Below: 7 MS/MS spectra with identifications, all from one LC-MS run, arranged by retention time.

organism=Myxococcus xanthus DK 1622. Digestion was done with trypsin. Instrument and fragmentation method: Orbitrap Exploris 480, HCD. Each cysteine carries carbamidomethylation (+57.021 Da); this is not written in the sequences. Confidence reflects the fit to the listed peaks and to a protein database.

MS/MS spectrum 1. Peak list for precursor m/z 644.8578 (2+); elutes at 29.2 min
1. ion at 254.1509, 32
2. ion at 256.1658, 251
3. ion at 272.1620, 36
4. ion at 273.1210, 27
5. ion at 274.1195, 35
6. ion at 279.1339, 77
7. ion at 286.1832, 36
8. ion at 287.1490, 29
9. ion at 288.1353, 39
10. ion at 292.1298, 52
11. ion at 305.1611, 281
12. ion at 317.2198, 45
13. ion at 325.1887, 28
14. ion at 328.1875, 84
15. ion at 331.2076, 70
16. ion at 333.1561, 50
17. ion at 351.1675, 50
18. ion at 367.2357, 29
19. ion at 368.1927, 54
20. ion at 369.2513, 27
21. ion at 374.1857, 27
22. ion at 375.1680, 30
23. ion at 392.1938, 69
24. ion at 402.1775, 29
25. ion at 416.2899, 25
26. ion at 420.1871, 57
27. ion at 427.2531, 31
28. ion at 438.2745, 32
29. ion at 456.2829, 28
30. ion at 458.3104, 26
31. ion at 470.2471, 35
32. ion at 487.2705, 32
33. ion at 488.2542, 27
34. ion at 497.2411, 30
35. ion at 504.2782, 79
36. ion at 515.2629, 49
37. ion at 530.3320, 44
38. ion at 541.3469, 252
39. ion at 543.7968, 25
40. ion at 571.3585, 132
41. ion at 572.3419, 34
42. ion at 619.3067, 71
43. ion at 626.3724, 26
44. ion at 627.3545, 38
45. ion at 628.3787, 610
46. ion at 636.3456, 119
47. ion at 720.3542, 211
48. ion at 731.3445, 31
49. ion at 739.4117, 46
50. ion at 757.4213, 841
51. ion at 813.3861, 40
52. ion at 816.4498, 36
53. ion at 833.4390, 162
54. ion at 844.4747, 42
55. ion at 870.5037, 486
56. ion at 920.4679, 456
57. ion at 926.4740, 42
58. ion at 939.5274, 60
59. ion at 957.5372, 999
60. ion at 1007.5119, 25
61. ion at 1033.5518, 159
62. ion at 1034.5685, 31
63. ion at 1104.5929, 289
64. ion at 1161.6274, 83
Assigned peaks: 504.2782 (y4); 619.3067 (y5); 720.3542 (y6); 833.4390 (y7); 920.4679 (y8); 1033.5518 (y9); 1104.5929 (y10); 256.1658 (b3); 369.2513 (b4); 456.2829 (b5); 543.7968 (y10-H2O(2+)); 438.2745 (b5-H2O); 636.3456 (p-NH3(2+)); 254.1509 (internal ALS-H2O); 272.1620 (internal ALS)
Candidate: AIALSITDLSER (0.99)

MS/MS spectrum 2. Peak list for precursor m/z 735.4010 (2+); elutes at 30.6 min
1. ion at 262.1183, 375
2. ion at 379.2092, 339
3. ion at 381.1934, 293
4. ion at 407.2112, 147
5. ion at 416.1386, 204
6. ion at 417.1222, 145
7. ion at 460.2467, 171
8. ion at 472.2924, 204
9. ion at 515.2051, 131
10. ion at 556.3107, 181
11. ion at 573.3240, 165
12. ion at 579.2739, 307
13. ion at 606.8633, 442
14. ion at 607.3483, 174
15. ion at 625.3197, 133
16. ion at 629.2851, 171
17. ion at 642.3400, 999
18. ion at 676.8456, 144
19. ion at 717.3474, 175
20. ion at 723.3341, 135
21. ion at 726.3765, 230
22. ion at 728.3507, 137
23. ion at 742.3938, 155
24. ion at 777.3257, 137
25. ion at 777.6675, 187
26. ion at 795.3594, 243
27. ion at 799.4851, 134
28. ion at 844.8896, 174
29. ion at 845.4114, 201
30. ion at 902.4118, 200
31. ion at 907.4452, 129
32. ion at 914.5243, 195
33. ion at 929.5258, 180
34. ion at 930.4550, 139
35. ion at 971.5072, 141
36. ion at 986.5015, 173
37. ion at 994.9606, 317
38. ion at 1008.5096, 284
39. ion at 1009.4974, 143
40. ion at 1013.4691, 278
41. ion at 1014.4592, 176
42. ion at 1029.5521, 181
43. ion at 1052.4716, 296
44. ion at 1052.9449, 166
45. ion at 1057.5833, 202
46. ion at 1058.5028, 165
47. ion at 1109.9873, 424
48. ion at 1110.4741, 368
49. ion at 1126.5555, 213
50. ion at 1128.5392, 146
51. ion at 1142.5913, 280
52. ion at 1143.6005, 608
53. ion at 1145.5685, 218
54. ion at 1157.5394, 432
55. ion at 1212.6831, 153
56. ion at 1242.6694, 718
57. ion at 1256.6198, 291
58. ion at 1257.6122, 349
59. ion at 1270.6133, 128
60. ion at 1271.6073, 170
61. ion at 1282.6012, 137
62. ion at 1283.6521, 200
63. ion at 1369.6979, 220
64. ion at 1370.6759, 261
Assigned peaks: 460.2467 (y4); 573.3240 (y5); 799.4851 (y7); 914.5243 (y8); 1029.5521 (y9); 1143.6005 (y10); 1242.6694 (y11); 556.3107 (y5-NH3); 1126.5555 (y10-NH3); 676.8456 (y12-H2O(2+))
Candidate: VQVNDDLLLAVDR (0.99)
Likely also present: GFGFIAQDDGGADVFCHHTAIQTDGFR, 4+, precursor 735.58. Ions: 262.1183 (b3); 379.2092 (y3); 723.3341 (y6); 1008.5096 (y9); 1145.5685 (y10)

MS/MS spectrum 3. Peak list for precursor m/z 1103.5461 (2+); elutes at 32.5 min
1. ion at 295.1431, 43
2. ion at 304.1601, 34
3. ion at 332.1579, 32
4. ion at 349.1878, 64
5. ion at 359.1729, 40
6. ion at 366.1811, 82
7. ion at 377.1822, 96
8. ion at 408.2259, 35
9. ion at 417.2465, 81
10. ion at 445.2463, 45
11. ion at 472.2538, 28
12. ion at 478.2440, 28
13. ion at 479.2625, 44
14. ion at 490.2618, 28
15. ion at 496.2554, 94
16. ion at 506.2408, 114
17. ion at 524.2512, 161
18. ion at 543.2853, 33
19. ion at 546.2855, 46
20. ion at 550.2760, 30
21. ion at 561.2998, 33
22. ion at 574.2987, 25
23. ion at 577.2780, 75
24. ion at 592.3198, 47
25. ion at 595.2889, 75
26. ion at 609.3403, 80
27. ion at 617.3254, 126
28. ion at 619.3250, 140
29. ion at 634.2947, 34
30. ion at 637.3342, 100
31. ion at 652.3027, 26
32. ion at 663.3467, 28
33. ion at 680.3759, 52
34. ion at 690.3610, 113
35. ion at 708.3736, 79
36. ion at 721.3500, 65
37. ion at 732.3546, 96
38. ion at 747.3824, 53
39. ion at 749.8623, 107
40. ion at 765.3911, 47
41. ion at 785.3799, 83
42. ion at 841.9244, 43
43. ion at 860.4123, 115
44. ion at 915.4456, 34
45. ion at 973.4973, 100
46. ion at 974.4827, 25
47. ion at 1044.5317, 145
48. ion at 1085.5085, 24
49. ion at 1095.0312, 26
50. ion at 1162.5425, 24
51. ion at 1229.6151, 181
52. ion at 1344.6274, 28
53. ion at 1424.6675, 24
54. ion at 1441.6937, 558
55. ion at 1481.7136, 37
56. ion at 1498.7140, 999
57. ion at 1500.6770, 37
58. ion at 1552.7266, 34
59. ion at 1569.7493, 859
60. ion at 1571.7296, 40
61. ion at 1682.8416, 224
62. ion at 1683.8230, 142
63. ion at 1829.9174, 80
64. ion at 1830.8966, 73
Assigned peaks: 304.1601 (y2); 417.2465 (y3); 546.2855 (y4); 617.3254 (y5); 732.3546 (y6); 860.4123 (y7); 973.4973 (y8); 1044.5317 (y9); 1229.6151 (y11); 1344.6274 (y12); 1441.6937 (y13); 721.3500 (y13(2+)); 1498.7140 (y14); 749.8623 (y14(2+)); 1569.7493 (y15); 785.3799 (y15(2+)); 1682.8416 (y16); 841.9244 (y16(2+)); 1829.9174 (y17); 377.1822 (b4); 524.2512 (b5); 637.3342 (b6); 708.3736 (b7); 765.3911 (b8); 1162.5425 (b12); 1424.6675 (y13-NH3); 1552.7266 (y15-NH3); 359.1729 (b4-H2O); 506.2408 (b5-H2O); 619.3250 (b6-H2O); 690.3610 (b7-H2O); 747.3824 (b8-H2O); 349.1878 (a4); 496.2554 (a5); 609.3403 (a6); 680.3759 (a7); 1095.0312 (p-NH3(2+)); 295.1431 (internal FF); 366.1811 (internal AFF); 408.2259 (internal FFI); 479.2625 (internal AFFI)
Candidate: GTAFFIAGPDGQALQDAELER (0.99)

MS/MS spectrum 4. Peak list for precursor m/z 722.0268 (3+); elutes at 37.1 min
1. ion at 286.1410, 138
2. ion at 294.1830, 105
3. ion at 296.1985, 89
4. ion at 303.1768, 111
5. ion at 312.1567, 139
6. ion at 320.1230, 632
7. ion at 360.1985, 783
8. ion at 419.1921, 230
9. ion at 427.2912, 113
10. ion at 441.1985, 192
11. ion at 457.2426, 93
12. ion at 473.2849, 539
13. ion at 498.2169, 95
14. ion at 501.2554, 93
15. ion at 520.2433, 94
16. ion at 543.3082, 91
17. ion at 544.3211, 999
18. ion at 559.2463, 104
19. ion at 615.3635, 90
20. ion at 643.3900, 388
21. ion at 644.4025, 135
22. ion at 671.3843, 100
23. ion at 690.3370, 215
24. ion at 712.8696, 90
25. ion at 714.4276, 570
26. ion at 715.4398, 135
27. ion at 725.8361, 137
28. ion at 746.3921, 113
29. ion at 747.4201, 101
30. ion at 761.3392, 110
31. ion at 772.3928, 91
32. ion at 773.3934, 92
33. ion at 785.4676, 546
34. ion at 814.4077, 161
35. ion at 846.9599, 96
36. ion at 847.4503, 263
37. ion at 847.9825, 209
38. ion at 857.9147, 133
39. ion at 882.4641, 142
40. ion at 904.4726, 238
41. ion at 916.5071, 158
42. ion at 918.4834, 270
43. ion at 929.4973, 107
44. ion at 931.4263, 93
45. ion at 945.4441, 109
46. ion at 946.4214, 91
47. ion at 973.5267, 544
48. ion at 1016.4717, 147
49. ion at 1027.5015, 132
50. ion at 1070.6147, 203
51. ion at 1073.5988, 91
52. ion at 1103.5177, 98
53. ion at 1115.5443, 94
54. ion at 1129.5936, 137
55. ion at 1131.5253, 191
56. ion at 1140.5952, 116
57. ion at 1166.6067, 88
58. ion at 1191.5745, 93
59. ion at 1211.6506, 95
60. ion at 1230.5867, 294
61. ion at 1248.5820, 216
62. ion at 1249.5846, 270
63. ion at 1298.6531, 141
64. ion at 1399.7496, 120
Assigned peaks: 303.1768 (y3); 360.1985 (y4); 473.2849 (y5); 544.3211 (y6); 643.3900 (y7); 714.4276 (y8); 785.4676 (y9); 916.5071 (y10); 973.5267 (y11); 1129.5936 (y13); 320.1230 (b3); 419.1921 (b4); 520.2433 (b5); 690.3370 (b7); 1191.5745 (b12); 1248.5820 (b13); 814.4077 (y18-NH3(2+)); 559.2463 (b6-H2O); 1230.5867 (b13-H2O); 286.1410 (internal GID); 1249.5846 (b13+i)
Candidate: DGFVTGIDTEGVGMAAVALGAGR (0.99)

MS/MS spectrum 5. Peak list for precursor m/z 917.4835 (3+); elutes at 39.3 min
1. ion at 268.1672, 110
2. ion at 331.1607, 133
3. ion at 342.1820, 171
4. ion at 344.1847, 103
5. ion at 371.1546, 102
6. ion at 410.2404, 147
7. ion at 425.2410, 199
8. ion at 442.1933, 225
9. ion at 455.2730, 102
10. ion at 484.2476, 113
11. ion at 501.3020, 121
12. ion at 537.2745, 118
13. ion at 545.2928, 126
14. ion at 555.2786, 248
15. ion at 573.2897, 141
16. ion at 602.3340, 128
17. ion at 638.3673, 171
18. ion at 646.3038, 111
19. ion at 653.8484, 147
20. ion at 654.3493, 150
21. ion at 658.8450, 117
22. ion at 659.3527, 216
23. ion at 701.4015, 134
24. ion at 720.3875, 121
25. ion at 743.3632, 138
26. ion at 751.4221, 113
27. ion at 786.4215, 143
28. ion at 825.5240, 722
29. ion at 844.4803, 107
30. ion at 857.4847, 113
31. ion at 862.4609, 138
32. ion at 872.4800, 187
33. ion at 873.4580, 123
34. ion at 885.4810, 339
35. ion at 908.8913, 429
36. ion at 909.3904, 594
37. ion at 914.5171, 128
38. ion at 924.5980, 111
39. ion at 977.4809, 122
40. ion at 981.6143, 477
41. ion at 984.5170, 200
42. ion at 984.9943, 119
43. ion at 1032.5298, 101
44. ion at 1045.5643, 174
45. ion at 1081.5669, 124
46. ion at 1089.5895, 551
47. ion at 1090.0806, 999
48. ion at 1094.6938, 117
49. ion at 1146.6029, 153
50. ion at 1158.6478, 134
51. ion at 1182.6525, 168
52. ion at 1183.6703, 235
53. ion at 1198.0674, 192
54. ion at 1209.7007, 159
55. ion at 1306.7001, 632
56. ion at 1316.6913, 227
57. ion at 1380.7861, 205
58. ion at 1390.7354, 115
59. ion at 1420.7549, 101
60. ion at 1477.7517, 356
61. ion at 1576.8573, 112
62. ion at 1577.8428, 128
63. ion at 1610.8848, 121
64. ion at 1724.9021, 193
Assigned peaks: 501.3020 (y5); 638.3673 (y6); 1306.7001 (y12); 653.8484 (y12(2+)); 1420.7549 (y13); 1477.7517 (y14); 1576.8573 (y15); 862.4609 (y16(2+)); 984.5170 (y18(2+)); 1089.5895 (y20(2+)); 331.1607 (b4); 573.2897 (b6); 1032.5298 (y19-NH3(2+)); 442.1933 (b5-H2O); 555.2786 (b6-H2O); 545.2928 (a6); 344.1847 (internal TEL); 455.2730 (internal LPIM); 654.3493 (y12(2+)+i)
Candidate: ASATELPIMIFVGNPGCIQIHTGPVK (0.90)

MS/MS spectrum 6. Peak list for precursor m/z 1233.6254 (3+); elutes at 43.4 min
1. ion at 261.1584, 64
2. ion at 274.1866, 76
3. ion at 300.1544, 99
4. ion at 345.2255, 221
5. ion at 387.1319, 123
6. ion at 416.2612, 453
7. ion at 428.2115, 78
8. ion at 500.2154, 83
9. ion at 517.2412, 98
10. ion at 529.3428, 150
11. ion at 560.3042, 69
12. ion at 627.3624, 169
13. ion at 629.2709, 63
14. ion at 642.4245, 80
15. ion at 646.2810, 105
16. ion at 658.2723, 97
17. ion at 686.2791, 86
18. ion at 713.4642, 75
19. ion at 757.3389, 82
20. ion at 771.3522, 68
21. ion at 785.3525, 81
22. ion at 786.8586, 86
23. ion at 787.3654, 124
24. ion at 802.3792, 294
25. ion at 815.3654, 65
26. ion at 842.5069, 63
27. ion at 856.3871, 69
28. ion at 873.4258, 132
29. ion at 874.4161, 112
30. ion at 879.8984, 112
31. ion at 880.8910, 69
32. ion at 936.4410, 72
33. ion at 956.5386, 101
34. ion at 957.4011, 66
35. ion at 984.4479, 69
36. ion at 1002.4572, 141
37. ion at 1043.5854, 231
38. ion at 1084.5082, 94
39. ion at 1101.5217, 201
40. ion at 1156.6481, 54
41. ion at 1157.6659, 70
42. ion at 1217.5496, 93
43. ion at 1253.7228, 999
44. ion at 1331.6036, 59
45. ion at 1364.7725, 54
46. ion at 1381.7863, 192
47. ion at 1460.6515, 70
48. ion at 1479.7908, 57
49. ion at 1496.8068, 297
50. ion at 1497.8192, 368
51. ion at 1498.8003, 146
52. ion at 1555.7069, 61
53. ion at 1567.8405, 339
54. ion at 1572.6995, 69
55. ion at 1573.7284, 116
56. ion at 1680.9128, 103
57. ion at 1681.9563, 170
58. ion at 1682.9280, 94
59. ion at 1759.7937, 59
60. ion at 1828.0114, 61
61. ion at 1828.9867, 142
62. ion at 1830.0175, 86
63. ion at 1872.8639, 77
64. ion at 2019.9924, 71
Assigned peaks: 274.1866 (y2); 345.2255 (y3); 416.2612 (y4); 529.3428 (y5); 642.4245 (y6); 713.4642 (y7); 842.5069 (y8); 956.5386 (y9); 1043.5854 (y10); 1156.6481 (y11); 1253.7228 (y12); 627.3624 (y12(2+)); 1381.7863 (y13); 1496.8068 (y14); 1567.8405 (y15); 1680.9128 (y16); 1828.0114 (y17); 1498.8003 (y28(2+)); 517.2412 (b4); 646.2810 (b5); 802.3792 (b7); 873.4258 (b8); 1002.4572 (b9); 1101.5217 (b10); 1331.6036 (b12); 1572.6995 (b14); 1364.7725 (y13-NH3); 1479.7908 (y14-NH3); 387.1319 (b3-NH3); 500.2154 (b4-NH3); 629.2709 (b5-NH3); 686.2791 (b6-NH3); 785.3525 (b7-NH3); 856.3871 (b8-NH3); 984.4479 (b9-H2O); 1084.5082 (b10-NH3); 1555.7069 (b14-NH3); 261.1584 (internal LF); 300.1544 (internal IEG); 428.2115 (internal QLGE); 1497.8192 (y14+i)
Candidate: QQM[Oxidation]IEGVAEVDDQLGELFLADQPISNEALIAAVR (0.99)

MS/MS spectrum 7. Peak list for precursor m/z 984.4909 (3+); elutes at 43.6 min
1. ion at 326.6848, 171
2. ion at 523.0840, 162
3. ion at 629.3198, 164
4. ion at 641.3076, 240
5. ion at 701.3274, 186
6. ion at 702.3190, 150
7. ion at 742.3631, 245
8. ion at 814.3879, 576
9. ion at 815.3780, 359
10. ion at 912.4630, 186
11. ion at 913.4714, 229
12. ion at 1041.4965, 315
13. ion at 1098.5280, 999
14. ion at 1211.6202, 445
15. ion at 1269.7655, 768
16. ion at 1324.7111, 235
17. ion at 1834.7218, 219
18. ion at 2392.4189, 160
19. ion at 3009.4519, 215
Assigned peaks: 641.3076 (y5); 742.3631 (y6); 912.4630 (y8); 1041.4965 (y9); 1098.5280 (y10); 1211.6202 (y11); 1324.7111 (y12); 701.3274 (internal PAQFEQ)
Candidate: QQNNITDPAQFEQLLLGEGLTMATYR (0.90)